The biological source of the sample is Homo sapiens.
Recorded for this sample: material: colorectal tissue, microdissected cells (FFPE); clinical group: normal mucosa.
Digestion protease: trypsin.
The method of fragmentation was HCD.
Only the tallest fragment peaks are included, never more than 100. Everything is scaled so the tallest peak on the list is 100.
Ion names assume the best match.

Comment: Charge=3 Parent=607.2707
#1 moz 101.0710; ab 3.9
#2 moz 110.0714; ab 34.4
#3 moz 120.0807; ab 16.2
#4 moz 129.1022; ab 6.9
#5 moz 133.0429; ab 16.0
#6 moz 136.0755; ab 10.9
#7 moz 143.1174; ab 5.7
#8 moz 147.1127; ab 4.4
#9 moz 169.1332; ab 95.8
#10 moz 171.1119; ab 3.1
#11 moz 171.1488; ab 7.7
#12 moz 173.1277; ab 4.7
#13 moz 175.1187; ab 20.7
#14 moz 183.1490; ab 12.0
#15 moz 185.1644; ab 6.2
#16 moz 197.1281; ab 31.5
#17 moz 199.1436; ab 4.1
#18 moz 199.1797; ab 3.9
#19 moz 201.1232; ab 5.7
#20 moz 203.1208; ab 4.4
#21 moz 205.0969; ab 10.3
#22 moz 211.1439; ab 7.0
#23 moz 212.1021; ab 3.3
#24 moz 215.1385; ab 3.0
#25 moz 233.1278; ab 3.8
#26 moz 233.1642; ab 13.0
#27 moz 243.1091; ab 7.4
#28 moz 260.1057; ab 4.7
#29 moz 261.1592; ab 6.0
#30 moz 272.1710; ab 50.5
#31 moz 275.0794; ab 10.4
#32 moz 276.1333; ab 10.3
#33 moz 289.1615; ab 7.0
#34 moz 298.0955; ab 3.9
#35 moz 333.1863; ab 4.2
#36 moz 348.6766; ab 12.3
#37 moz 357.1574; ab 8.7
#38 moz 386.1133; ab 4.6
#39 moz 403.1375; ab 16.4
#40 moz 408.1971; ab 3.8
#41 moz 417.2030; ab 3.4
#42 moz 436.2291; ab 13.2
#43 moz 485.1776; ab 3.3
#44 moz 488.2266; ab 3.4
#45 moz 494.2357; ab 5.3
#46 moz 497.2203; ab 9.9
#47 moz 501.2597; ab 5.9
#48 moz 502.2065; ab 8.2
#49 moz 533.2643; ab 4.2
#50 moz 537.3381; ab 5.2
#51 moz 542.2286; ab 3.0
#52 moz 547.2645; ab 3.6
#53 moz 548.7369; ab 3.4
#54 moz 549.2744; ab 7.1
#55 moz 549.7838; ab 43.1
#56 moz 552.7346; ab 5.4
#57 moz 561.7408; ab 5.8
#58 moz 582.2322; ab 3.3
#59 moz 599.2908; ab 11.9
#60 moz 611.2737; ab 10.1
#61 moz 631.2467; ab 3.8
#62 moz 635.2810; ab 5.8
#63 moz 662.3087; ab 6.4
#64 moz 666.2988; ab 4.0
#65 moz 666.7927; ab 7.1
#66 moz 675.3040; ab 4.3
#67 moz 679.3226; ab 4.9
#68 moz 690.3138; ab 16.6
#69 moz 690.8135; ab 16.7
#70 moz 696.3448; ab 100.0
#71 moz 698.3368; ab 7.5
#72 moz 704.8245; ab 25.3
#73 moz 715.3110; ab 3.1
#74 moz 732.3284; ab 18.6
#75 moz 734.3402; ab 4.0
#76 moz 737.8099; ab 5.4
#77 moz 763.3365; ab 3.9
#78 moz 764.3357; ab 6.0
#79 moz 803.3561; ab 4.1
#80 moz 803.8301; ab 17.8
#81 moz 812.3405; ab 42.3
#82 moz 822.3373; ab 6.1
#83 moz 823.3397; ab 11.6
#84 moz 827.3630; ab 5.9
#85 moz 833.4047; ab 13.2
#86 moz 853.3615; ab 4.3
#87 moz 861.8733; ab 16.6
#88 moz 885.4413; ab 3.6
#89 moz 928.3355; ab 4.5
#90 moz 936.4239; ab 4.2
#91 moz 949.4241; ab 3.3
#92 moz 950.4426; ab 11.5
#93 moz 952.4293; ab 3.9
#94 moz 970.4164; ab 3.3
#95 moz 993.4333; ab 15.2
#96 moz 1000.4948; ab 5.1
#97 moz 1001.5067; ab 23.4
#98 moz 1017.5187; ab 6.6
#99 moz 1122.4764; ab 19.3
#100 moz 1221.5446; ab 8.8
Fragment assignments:
101.0710	Q immonium
110.0714	H immonium
120.0807	F immonium
133.0429	C(cam) immonium
136.0755	Y immonium
169.1332	a2
175.1187	y1
197.1281	b2
243.1091	internal-NQ
260.1057	internal-VC[Carbamidomethyl]
275.0794	internal-C[Carbamidomethyl]N
289.1615	y2
298.0955	internal-C[Carbamidomethyl]H
348.6766	y5(2+)
357.1574	b3
403.1375	internal-C[Carbamidomethyl]NQ
417.2030	y6(2+)
436.2291	y3
497.2203	y7(2+)
502.2065	internal-VC[Carbamidomethyl]NQ
552.7346	y8-H2O(2+)
561.7408	y8(2+)
582.2322	b5-NH3
599.2908	y4
611.2737	y9(2+)
666.2988	y10-H2O(2+)
666.7927	y10-NH3(2+)
675.3040	y10(2+)
679.3226	y5-NH3
696.3448	y5
732.3284	y11(2+)
803.8301	y12-NH3(2+)
812.3405	y12(2+)
823.3397	b13(2+)
827.3630	b7
833.4047	y6
853.3615	y13-NH3(2+)
861.8733	y13(2+)
993.4333	y7
1122.4764	y8
1221.5446	y9
Candidate: PVC[Carbamidomethyl]NQVEC[Carbamidomethyl]HPYFNR [very high]
Precursor mass error: -1.5 ppm
Explained intensity: 59%
Species: Homo sapiens
Precursor neutral mass: 1818.790 Da
Residues whose order the peaks leave open: none
Likely interfering peptide: FGALC[Carbamidomethyl]EAETGR [z=2] - b2 205.0969, b3 276.1333, y3 333.1863, y5 533.2643, y6 662.3087, y7 822.3373